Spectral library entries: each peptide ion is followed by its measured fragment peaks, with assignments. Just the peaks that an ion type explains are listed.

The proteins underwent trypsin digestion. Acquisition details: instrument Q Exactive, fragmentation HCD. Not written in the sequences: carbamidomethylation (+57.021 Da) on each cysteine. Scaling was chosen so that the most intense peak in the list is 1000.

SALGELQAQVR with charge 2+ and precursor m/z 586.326
```
mz: 102.056, I: 104, assignment: imm E
mz: 131.082, I: 212, assignment: a2
mz: 143.118, I: 483, assignment: internal LG-CO
mz: 159.077, I: 283, assignment: b2
mz: 171.113, I: 407, assignment: internal LG
mz: 175.119, I: 163, assignment: y1
mz: 187.072, I: 156, assignment: internal GE
mz: 242.151, I: 126, assignment: internal LQ
mz: 254.150, I: 48, assignment: b3-H2O
mz: 272.163, I: 76, assignment: b3
mz: 274.188, I: 74, assignment: y2
mz: 300.156, I: 153, assignment: internal LGE
mz: 402.247, I: 41, assignment: y3
mz: 473.286, I: 211, assignment: y4
mz: 584.315, I: 65, assignment: y5-NH3
mz: 601.342, I: 385, assignment: y5
mz: 697.404, I: 38, assignment: y6-NH3
mz: 714.425, I: 429, assignment: y6
mz: 843.473, I: 250, assignment: y7
mz: 900.491, I: 1000, assignment: y8
mz: 1013.573, I: 173, assignment: y9
```
Confidence: confident

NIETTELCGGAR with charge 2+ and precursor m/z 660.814
```
mz: 102.055, I: 33, assignment: imm E
mz: 175.119, I: 39, assignment: y1
mz: 200.139, I: 1000, assignment: a2
mz: 211.108, I: 28, assignment: b2-NH3
mz: 213.087, I: 25, assignment: internal ET-H2O
mz: 228.134, I: 292, assignment: b2
mz: 231.096, I: 24, assignment: internal ET
mz: 243.136, I: 24, assignment: internal IE
mz: 303.178, I: 28, assignment: y3
mz: 339.168, I: 23, assignment: b3-H2O
mz: 340.152, I: 34, assignment: b3-NH3
mz: 344.184, I: 15, assignment: internal IET
mz: 357.178, I: 98, assignment: b3
mz: 360.199, I: 113, assignment: y4
mz: 503.203, I: 28, assignment: y5-NH3
mz: 520.230, I: 189, assignment: y5
mz: 633.313, I: 223, assignment: y6
mz: 744.350, I: 16, assignment: y7-H2O
mz: 762.354, I: 174, assignment: y7
mz: 863.404, I: 284, assignment: y8
mz: 946.435, I: 26, assignment: y9-H2O
mz: 964.451, I: 502, assignment: y9
mz: 1057.469, I: 18, assignment: b10-H2O
mz: 1093.494, I: 870, assignment: y10
```
Confidence: confident

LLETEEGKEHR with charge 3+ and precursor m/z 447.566
```
mz: 102.056, I: 259, assignment: imm E
mz: 110.072, I: 293, assignment: imm H
mz: 175.119, I: 529, assignment: y1
mz: 186.124, I: 143, assignment: internal GK
mz: 199.181, I: 1000, assignment: a2
mz: 203.103, I: 214, assignment: internal ET-CO
mz: 213.088, I: 161, assignment: internal ET-H2O
mz: 215.140, I: 232, assignment: internal LE-CO
mz: 227.176, I: 121, assignment: b2
mz: 231.098, I: 216, assignment: internal ET
mz: 243.133, I: 157, assignment: internal LE
mz: 312.178, I: 573, assignment: y2
mz: 369.189, I: 180, assignment: y6-H2O++
mz: 378.193, I: 130, assignment: y6++
mz: 433.710, I: 194, assignment: y7-H2O++
mz: 441.220, I: 267, assignment: y3
mz: 442.717, I: 119, assignment: y7++
mz: 493.241, I: 515, assignment: y8++
mz: 548.755, I: 730, assignment: y9-H2O++
mz: 557.755, I: 554, assignment: y9++
mz: 569.313, I: 120, assignment: y4
mz: 614.302, I: 369, assignment: y10++
mz: 626.336, I: 600, assignment: y5
mz: 755.381, I: 472, assignment: y6
mz: 884.428, I: 384, assignment: y7
mz: 985.469, I: 300, assignment: y8
```
Confidence: confident

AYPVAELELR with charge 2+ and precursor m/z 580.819
```
mz: 136.076, I: 389, assignment: imm Y
mz: 169.134, I: 583, assignment: internal PV-CO
mz: 175.119, I: 79, assignment: y1
mz: 197.128, I: 279, assignment: internal PV
mz: 207.113, I: 304, assignment: a2
mz: 235.108, I: 41, assignment: b2
mz: 268.166, I: 69, assignment: internal PVA
mz: 288.203, I: 140, assignment: y2
mz: 397.208, I: 47, assignment: internal PVAE
mz: 417.246, I: 40, assignment: y3
mz: 443.211, I: 15, assignment: internal AELE
mz: 463.768, I: 203, assignment: y8++
mz: 510.291, I: 28, assignment: internal PVAEL
mz: 530.332, I: 124, assignment: y4
mz: 659.373, I: 167, assignment: y5
mz: 730.410, I: 1000, assignment: y6
mz: 829.479, I: 350, assignment: y7
mz: 926.530, I: 516, assignment: y8
```
Confidence: confident

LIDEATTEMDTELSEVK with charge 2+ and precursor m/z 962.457
```
mz: 129.103, I: 119, assignment: y1-H2O
mz: 147.113, I: 118, assignment: y1
mz: 199.180, I: 1000, assignment: a2
mz: 217.083, I: 121, assignment: internal DT
mz: 227.175, I: 456, assignment: b2
mz: 229.117, I: 110, assignment: internal ID
mz: 245.077, I: 383, assignment: internal DE
mz: 246.181, I: 187, assignment: y2
mz: 316.114, I: 752, assignment: internal DEA
mz: 342.202, I: 464, assignment: b3
mz: 358.162, I: 111, assignment: internal IDE
mz: 429.197, I: 313, assignment: internal IDEA
mz: 462.255, I: 380, assignment: y4
mz: 471.246, I: 174, assignment: b4
mz: 575.338, I: 212, assignment: y5
mz: 805.430, I: 165, assignment: y7
mz: 920.451, I: 332, assignment: y8
mz: 1051.490, I: 467, assignment: y9
mz: 1180.538, I: 432, assignment: y10
mz: 1281.579, I: 486, assignment: y11
mz: 1382.635, I: 548, assignment: y12
mz: 1453.663, I: 261, assignment: y13
mz: 1697.752, I: 228, assignment: y15
```
Confidence: confident